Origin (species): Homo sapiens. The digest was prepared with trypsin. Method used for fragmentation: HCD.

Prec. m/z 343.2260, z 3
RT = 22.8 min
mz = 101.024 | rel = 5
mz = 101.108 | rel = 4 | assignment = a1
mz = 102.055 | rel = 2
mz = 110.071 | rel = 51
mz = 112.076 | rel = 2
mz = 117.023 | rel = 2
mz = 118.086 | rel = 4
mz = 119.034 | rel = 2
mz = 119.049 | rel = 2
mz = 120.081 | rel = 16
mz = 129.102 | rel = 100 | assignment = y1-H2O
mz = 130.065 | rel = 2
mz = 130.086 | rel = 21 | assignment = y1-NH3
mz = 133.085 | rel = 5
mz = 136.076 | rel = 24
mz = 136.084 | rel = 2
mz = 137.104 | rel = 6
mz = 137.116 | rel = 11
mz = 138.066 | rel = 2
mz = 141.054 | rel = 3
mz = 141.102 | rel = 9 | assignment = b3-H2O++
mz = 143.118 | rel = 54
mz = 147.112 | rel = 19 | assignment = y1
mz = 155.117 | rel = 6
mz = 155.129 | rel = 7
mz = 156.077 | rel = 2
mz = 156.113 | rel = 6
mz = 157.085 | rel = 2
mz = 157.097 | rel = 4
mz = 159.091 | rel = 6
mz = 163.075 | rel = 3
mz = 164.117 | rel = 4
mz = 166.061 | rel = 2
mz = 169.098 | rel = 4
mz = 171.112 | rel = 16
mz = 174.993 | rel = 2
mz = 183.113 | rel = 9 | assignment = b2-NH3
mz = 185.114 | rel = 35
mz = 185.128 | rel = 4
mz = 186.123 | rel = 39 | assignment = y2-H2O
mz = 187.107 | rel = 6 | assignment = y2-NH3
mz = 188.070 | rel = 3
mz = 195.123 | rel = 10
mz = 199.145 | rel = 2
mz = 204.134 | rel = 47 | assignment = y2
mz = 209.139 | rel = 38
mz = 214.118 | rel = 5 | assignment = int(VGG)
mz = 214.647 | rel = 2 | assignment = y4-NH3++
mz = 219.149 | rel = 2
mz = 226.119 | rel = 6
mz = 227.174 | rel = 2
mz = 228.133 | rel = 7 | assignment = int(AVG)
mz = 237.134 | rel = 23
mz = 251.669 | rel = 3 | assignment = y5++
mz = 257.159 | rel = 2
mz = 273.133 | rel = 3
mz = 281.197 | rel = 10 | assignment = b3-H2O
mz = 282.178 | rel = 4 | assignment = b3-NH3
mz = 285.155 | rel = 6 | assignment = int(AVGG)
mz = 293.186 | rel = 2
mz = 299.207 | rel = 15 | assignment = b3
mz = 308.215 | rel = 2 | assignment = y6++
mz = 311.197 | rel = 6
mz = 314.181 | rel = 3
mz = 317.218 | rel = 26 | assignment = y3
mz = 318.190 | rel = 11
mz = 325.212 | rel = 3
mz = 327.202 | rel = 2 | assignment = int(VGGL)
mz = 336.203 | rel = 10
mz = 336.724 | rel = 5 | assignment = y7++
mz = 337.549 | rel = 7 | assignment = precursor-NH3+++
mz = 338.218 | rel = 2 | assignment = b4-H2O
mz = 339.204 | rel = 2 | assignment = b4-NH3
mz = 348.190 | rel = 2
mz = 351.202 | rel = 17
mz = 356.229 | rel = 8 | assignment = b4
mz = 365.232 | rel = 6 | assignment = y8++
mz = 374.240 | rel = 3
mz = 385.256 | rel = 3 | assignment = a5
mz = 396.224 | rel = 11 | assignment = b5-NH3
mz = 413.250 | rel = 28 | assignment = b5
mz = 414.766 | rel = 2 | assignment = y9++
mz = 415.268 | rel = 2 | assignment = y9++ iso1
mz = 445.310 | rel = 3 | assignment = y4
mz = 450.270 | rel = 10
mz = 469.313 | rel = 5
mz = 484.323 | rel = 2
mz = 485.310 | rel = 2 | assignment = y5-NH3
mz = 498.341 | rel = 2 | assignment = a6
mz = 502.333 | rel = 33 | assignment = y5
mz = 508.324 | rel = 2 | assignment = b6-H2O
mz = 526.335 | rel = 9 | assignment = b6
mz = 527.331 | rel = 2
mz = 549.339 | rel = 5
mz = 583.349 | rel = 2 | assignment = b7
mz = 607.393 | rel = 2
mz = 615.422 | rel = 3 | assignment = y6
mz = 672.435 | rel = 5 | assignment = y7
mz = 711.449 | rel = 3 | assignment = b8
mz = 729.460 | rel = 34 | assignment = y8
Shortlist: {"KAVGGLGKLGK": 0.99}
Modified residues: none
Monoisotopic mass: 1026.6550 Da
Mass error: +1.2 ppm
Explained intensity: 52%
Backbone bonds with an ion: 9 of 10
Organism: Homo sapiens
Neutral mass: 1026.656 Da
Order taken from the database: K1-A2